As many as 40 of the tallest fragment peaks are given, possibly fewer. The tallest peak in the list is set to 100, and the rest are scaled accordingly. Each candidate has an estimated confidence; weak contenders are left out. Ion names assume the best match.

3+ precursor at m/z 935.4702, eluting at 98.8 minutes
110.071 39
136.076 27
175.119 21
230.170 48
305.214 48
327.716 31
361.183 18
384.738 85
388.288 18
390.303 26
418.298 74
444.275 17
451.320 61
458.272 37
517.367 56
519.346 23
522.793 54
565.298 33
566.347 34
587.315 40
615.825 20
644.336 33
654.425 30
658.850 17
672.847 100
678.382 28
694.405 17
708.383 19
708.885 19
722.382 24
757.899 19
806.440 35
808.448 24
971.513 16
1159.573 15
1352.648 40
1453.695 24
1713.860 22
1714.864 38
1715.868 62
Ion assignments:
y1 +K(+304.21) 451.320
y2 +D 566.347
y3 +Q 694.405
y4 +N 808.448
y5 +Y 971.513
y7 +GM 1159.573
b1 +(+304.21)-L 418.298
b2 +V 517.367
b3 +H 654.425
b3²⁺ 327.716
b4²⁺ +N 384.738
b5²⁺ +F 458.272
b6²⁺ +E 522.793
b7²⁺ +E 587.315
b8²⁺ +G 615.825
b9²⁺ +G 644.336
b10²⁺ +G 672.847
b11²⁺ +V 722.382
b12²⁺ +A 757.899
a1 390.303
imm H 110.071
imm Y 136.076
intact tag 305.214
Leading candidate: (+304.21)-LVHNFEEGGGVAMGMYNQDK(+304.21)
ID confidence: very high, 99%
Runners-up: none close
Modifications: a TMTpro tag on the N-terminus and a TMTpro tag on K20 | Molecular formula: C110[13C]14H192N28[15N]4O37S2 | Cleavages seen: 18 of 19 | Protein: Isocitrate dehydrogenase [NADP] cytoplasmic (IDH1, O75874) | Location: 168-187 | Protein's organism: Homo sapiens | Neutral mass: 2803.389 Da | Order not shown by the fragments: G14-M15

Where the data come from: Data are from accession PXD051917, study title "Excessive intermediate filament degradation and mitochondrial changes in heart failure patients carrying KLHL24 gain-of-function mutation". Derived from Homo sapiens. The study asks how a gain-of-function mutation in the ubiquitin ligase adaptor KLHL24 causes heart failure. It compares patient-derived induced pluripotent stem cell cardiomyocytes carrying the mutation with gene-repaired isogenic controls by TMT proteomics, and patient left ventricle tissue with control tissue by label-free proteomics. The sample was digested using trypsin. Measured on Orbitrap Exploris 480 (HCD).